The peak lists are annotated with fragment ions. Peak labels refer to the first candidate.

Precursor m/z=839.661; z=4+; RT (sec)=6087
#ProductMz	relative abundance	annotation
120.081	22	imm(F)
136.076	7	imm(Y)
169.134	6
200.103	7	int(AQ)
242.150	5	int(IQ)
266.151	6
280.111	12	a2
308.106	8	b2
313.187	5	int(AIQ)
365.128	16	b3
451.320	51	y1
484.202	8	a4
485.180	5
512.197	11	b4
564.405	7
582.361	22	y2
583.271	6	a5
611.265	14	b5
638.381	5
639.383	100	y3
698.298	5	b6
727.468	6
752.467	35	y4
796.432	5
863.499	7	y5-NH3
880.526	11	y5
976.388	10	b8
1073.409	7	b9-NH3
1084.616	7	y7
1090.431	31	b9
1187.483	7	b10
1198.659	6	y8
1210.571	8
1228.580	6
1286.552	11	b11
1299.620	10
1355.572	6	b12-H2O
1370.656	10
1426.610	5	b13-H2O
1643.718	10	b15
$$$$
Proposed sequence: C(cam)FGFVSYDNPVSAQAAIQAMNGFQIGMK(tmtpro), 0.99
Modified residues: carbamidomethylation on C1 and a TMTpro tag on K28; Backbone bonds with an ion: 17 of 27; Measured neutral mass: 3354.615 Da; Residues the ladder does not order: C1-F2, Y7-D8, S12-A15, A16-M20, G22-F23

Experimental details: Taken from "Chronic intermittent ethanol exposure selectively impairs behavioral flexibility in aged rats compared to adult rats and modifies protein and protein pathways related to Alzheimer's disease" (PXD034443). Species of origin: Rattus norvegicus. The sample: material: hippocampus; time: young adult (8 weeks old at start); tmt mix: ethanol gavage and water gavage rats; fraction: 11. The peptides result from digestion with trypsin. MS used: Q Exactive HF.